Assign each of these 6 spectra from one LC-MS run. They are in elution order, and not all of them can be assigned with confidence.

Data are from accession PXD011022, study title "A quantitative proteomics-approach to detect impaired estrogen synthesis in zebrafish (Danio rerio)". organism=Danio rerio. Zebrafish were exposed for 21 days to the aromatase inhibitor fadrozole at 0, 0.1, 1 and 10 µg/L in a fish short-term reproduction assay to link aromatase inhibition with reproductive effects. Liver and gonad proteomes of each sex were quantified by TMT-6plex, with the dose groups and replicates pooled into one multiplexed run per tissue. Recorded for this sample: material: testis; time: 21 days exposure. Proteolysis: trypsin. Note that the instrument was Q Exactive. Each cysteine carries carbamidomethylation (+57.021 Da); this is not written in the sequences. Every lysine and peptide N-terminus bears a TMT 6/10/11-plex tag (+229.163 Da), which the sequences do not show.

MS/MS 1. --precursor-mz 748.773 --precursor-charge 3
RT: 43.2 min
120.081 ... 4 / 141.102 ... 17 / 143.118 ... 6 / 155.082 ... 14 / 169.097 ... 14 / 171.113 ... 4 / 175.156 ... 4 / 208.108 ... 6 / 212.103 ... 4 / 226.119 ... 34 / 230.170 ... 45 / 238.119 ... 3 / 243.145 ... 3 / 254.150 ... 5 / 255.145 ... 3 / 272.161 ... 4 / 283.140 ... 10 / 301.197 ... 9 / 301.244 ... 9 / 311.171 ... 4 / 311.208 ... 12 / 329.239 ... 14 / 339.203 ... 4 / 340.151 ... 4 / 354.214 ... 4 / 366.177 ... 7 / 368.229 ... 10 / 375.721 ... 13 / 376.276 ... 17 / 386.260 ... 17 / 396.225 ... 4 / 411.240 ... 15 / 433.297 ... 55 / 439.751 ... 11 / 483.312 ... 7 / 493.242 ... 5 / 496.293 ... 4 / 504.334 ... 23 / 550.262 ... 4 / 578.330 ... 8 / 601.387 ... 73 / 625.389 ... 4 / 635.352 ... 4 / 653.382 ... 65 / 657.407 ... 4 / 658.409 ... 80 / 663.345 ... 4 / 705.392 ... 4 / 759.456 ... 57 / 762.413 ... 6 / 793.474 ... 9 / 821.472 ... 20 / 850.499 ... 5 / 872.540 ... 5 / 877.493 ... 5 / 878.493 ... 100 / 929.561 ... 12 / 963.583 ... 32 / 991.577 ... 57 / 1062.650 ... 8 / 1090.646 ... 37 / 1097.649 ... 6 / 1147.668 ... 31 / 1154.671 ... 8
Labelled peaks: {"y1+": 376.276, "y2+": 433.297, "y3+": 504.334, "y4+": 601.387, "y4++": 301.197, "y5+": 658.409, "y6+": 759.456, "y7+": 872.540, "y8+": 929.561, "y10+": 1097.649, "y11+": 1154.671, "b1+": 329.239, "b2+": 386.260, "b3+": 483.312, "b5+": 653.382, "b7+": 821.472, "b8+": 878.493, "b9+": 991.577, "b10+": 1090.646, "b11+": 1147.668, "a1+": 301.244, "a5+": 625.389, "a7+": 793.474, "a8+": 850.499, "a9+": 963.583, "a10+": 1062.650, "int. PA-CO": 141.102, "int. GI-CO": 143.118, "int. GP": 155.082, "int. PA": 169.097, "int. GI": 171.113, "int. GPA": 226.119, "int. VGP": 254.150, "int. GLT": 272.161, "int. GPAG": 283.140, "int. PAGI": 339.203, "int. PP(+15.99)GPAG": 493.242, "intact tag": 230.170}
First choice: VGPP(+15.99)GPAGIVGPAGLTGPAGK [likely, 75%]

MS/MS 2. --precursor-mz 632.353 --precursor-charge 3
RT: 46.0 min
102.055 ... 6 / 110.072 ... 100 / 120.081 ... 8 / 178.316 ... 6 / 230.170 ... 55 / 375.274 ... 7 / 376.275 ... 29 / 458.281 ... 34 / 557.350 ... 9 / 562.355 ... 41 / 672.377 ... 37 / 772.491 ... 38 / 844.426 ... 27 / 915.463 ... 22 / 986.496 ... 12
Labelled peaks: {"y1+": 376.275, "y2+": 562.355, "y4+": 772.491, "b2+": 458.281, "b3+": 557.350, "b4+": 672.377, "b6+": 844.426, "b7+": 915.463, "b8+": 986.496, "H immonium": 110.072, "intact tag": 230.170}
First choice: IDVN(+0.98)GDAAHPLWK [confident, 99%]

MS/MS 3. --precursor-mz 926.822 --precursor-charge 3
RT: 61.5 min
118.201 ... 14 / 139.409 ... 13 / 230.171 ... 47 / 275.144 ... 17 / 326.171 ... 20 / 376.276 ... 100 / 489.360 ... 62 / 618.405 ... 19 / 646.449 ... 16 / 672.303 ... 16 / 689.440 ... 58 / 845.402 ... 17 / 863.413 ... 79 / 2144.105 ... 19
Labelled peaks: {"y1+": 376.276, "y2+": 489.360, "y3+": 618.405, "y4+": 689.440, "b6+": 863.413, "y18-H2O+": 2144.105, "b6-H2O+": 845.402, "int. PLD": 326.171, "intact tag": 230.171}
First choice: GEVTCSVTTAQPLDEASLAELK selected as M+1 [possible, 60%]

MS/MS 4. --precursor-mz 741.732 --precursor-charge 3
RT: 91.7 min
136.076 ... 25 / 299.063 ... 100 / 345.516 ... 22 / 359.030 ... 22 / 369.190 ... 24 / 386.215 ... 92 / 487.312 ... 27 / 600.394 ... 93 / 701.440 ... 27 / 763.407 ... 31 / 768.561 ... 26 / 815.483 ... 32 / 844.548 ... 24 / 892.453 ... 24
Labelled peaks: {"y4+": 386.215, "y7+": 763.407, "y8+": 892.453, "b3+": 487.312, "b4+": 600.394, "b5+": 701.440, "b7+": 815.483, "y4-NH3+": 369.190, "Y immonium": 136.076}
First choice: GSLITGGLDSLSEYTLPGGR selected as M+1 [probable, 90%]

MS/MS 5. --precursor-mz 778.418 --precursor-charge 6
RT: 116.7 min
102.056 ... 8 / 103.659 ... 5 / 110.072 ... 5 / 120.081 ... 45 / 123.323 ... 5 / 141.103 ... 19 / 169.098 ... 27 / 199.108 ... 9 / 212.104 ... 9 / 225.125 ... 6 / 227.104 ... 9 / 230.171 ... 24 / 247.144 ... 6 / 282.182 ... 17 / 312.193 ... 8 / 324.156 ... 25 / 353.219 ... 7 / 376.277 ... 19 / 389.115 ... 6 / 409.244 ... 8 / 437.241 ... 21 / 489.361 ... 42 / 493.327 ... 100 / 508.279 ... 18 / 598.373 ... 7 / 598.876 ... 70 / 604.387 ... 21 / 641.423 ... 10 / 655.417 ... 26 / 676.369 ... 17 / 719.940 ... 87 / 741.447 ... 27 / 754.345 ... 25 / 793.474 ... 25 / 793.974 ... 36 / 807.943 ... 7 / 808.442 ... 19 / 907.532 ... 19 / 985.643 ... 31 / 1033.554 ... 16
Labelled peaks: {"y1+": 376.277, "y2+": 489.361, "y3+": 604.387, "y4+": 741.447, "y6+": 1033.554, "y12++": 807.943, "b5+": 985.643, "b5++": 493.327, "b7++": 598.876, "b8++": 655.417, "b9++": 719.940, "b10++": 793.474, "b12++": 907.532, "y6-H2O++": 508.279, "int. PA-CO": 141.103, "int. PA": 169.098, "int. PT": 199.108, "int. PN": 212.104, "int. PE": 227.104, "int. FV": 247.144, "int. PAL": 282.182, "int. PTL": 312.193, "int. PPE": 324.156, "int. PALA": 353.219, "int. PPEI": 437.241, "E immonium": 102.056, "H immonium": 110.072, "F immonium": 120.081, "intact tag": 230.171, "b10++ isotope": 793.974, "y12++ isotope": 808.442}
First choice: KLIGDPNLEFVEMPALAPPEIAMDPTLAAQYEHDLK selected as M+1 [probable, 85%]

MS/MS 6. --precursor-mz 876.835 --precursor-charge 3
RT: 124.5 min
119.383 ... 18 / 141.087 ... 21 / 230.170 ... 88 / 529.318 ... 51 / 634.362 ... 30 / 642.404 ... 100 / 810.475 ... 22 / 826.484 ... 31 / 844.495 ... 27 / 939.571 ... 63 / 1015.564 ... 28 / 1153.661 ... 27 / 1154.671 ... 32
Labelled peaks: {"y3+": 634.362, "y5+": 844.495, "y7+": 1015.564, "b3+": 529.318, "b4+": 642.404, "b6+": 826.484, "b7+": 939.571, "b9+": 1153.661, "intact tag": 230.170, "b9+ isotope": 1154.671}
First choice: LADLPSLVDLVFVGNPLEEK selected as M+2 [probable, 85%]; LADLPSLVDLVFVGN(+0.98)PLEEK selected as M+1 [unlikely, 5%]